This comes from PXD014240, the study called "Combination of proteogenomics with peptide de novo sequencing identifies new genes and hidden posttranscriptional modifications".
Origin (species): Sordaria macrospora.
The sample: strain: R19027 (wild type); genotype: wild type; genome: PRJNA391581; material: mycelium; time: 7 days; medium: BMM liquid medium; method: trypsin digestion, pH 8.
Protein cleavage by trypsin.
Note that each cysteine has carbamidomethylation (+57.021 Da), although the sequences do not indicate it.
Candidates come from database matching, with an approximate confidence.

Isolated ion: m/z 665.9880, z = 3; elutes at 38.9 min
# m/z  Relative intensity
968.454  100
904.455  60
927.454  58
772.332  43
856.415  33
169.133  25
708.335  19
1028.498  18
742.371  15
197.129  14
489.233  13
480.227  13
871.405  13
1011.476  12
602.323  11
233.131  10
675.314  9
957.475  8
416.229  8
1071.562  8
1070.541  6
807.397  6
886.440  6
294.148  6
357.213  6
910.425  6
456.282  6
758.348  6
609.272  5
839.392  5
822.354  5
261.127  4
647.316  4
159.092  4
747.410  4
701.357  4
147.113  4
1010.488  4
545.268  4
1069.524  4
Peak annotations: 147.11 is y1 +K | 294.15 is y2 +M(+15.99) | 480.23 is y3 +W | 609.27 is y4 +E | 772.33 is y5 +Y | 871.41 is y6 +V | 968.45 is y7 +P | 357.21 is b3 +KVE | 456.28 is b4 +V | 742.37 is b7 +NGD | 856.42 is b8 +N | 927.45 is b9 +A | 1028.50 is b10 +T | 416.23 is y3-CH4SO | 545.27 is y4-CH4SO | 708.34 is y5-CH4SO | 904.46 is y7-CH4SO | 839.39 is b8-NH3 | 910.43 is b9-NH3 | 1010.49 is b10-H2O | 1011.48 is b10-NH3 | 169.13 is internal-PV-CO | 197.13 is internal-PV | 489.23 is internal-PVYE | 675.31 is internal-PVYEW | 822.35 is internal-PVYEWM(+15.99) | 159.09 is Imm-W
Assignment: KVEVNGDNATPVYEWM(+15.99)K
Probability correct: 0.99
Modifications: oxidation on M16
Precursor error: +0.7 ppm
Bonds covered: 12 of 16
Protein's organism: Sordaria macrospora
Measured neutral mass: 1994.942 Da